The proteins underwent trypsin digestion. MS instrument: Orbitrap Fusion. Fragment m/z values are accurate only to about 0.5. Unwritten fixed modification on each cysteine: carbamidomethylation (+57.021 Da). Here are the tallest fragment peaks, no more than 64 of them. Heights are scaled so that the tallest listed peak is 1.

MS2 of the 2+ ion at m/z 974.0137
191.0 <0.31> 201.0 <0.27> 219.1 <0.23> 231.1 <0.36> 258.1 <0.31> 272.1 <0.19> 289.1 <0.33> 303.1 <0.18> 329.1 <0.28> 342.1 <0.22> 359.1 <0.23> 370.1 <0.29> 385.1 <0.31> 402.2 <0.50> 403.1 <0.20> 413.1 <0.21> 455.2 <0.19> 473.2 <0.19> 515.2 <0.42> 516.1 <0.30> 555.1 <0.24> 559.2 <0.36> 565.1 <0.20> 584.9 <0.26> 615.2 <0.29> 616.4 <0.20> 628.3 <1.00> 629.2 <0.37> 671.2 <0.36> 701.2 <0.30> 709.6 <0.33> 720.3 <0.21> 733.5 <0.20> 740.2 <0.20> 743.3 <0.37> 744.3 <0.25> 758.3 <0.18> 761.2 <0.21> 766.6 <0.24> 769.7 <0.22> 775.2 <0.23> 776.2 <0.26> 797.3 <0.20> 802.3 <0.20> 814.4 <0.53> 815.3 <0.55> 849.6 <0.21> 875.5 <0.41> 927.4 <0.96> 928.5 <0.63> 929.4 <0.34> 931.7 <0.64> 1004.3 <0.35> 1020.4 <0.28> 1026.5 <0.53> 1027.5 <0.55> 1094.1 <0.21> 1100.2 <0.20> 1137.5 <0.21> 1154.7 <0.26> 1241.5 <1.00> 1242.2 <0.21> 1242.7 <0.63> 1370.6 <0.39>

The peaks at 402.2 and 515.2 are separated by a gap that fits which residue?
With a residue mass of 113.1, leucine or isoleucine (L/I) matches the gap of 113.0.

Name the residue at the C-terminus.
Arginine [R].

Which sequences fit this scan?
1. AFTEQESQVLADIIINR (99%)

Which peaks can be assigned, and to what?
191.0 -> a2; 201.0 -> b2-H2O; 219.1 -> b2; 272.1 -> y2-NH3; 289.1 -> y2; 303.1 -> b3-NH3; 402.2 -> y3; 455.2 -> y8-H2O 2+; 515.2 -> y4; 559.2 -> b5-H2O; 628.3 -> y5; 629.2 -> y5 iso1; 743.3 -> y6; 775.2 -> b7-H2O; 776.2 -> b7-NH3; 797.3 -> y7-NH3; 814.4 -> y7; 927.4 -> y8; 928.5 -> y8 iso1; 1020.4 -> b9; 1026.5 -> y9; 1137.5 -> y10-NH3; 1154.7 -> y10; 1241.5 -> y11; 1370.6 -> y12

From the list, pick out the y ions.
y2, y3, y4, y5, y6, y7, y8, y9, y10, y11 and y12.